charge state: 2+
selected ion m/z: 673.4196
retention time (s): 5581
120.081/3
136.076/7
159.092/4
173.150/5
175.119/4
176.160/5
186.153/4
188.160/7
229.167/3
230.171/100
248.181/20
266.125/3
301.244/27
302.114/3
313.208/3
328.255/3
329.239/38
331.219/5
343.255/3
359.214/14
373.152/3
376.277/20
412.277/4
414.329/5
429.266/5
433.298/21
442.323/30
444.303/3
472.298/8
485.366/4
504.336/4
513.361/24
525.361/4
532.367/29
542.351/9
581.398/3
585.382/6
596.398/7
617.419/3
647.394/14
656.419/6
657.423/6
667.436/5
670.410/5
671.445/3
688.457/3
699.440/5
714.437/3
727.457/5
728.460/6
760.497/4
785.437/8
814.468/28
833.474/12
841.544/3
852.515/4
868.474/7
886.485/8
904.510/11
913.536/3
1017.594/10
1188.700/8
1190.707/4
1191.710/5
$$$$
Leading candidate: (tmt)-VLAWDVGK(tmt) 99%
PTMs: a TMT 6/10/11-plex tag on the N-terminus and a TMT 6/10/11-plex tag on K8
Formula: C58[13C]8H106N12[15N]2O15
Intensity explained: 63%
Bonds covered: 7 of 7
Protein: AP-3 complex subunit mu-1 (Ap3m1, Q9JKC8)
Protein positions: 338-345
Neutral mass: 1344.825 Da
Matched peaks:
- y1, 376.277
- y2, 433.298
- y3, 532.367
- y4, 647.394
- y5, 833.474
- y6, 904.510
- y7, 1017.594
- b1, 329.239
- b2, 442.323
- b3, 513.361
- b4, 699.440
- b5, 814.468
- b6, 913.536
- a1, 301.244
- a2, 414.329
- a3, 485.366
- a4, 671.445
- internal-WD, 302.114
- internal-AWD, 373.152
- imm. W, 159.092
- tag ion, 230.171
Likely co-fragmented peptide: (tmt)-ELLAALQK(tmt)/2 at m/z 672.44, with b2 472.298, y2 504.336, b3 585.382, y3 617.419, b4 656.419, y4 688.457, b5 727.457

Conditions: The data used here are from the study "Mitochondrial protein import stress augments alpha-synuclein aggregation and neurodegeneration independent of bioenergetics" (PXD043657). The specimen is from Mus musculus. Proteins were cut into peptides with trypsin. Measured on Orbitrap Fusion Lumos.